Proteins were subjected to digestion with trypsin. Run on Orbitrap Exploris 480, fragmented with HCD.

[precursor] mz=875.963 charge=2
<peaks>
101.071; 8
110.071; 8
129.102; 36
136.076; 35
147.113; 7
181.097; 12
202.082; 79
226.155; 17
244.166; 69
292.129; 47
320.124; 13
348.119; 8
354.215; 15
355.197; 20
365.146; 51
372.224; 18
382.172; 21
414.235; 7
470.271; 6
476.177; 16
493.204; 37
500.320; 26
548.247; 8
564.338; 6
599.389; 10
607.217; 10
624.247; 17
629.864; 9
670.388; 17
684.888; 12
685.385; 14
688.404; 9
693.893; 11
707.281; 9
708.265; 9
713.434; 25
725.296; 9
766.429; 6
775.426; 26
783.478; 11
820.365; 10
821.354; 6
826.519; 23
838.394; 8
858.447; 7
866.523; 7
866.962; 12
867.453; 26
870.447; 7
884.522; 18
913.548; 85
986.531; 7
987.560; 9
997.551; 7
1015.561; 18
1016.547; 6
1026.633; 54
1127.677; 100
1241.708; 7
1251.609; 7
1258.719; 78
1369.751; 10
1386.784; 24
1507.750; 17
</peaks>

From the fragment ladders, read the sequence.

A precursor at m/z 875.963 with charge 2+ means a neutral mass of 1749.911 Da.

The y ions, taken from the C-terminus, build up from water plus a proton (19.018):
y1 147.113: +128.095 = K
y2 244.166: +97.053 = P
y3 372.224: +128.058 = Q
y4 500.320: +128.096 = K
y5 599.389: +99.069 = V
y6 713.434: +114.045 = N
y7 826.519: +113.085 = L/I
y8 913.548: +87.029 = S
y9 1026.633: +113.085 = L/I
y10 1127.677: +101.044 = T
y11 1258.719: +131.042 = M
y12 1386.784: +128.065 = Q
The gap from the last y ion to the whole peptide (MH+) is 364.13, which corresponds to an unread stretch

We read the b series from the N-terminus, starting from a proton (1.007):
b2 202.082: +201.075 = perhaps N + S (order unknown)
b3 365.146: +163.064 = Y
b4 493.204: +128.058 = Q
b5 624.247: +131.043 = M
b6 725.296: +101.049 = T
b 1251.609: +526.313 = an unread stretch
b 1507.750: +256.141 = perhaps K + Q (order unknown)
Step from the final b ion to the whole peptide (MH+ - H2O): 225.16 = perhaps K + P (order unknown)

These steps get as far as [201.075 Da]YQMTLSLNVKQPK, leaving the gaps open. Leu and Ile weigh the same, so both are written L.

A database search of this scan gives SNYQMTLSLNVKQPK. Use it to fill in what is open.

SN accounts for the 201.075 gap (calc. 201.075).
The whole peptide comes to 1749.908 Da, against 1749.911 measured.

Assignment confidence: almost certain, 99%
Annotation: y10 (1127.677) | y8 (913.548) | b2 (202.082) | y11 (1258.719) | y2 (244.166) | y9 (1026.633) | b3 (365.146) | int YQ (292.129) | b4 (493.204) | y1-H2O (129.102) | Imm-Y (136.076) | y4 (500.320) | p-NH3(2+) (867.453) | y13(2+) (775.426) | y6 (713.434) | y12 (1386.784) | y7 (826.519) | y3-NH3 (355.197) | y3 (372.224) | b5 (624.247) | b13 (1507.750) | y2-H2O (226.155) | b4-NH3 (476.177) | y3-H2O (354.215) | y12-NH3(2+) (685.385) | p-H2O(2+) (866.962) | y12-H2O(2+) (684.888) | y12(2+) (693.893) | b7-H2O (820.365) | y5 (599.389) | b5-NH3 (607.217) | y12-NH3 (1369.751) | b6-NH3 (708.265) | y11(2+) (629.864) | b6 (725.296) | b6-H2O (707.281) | Imm-Q (101.071) | b3-NH3 (348.119) | y1 (147.113) | b11 (1251.609) | int SLNV (414.235) | b7-NH3 (821.354) | y10(2+) (564.338) | int NVKQ (470.271)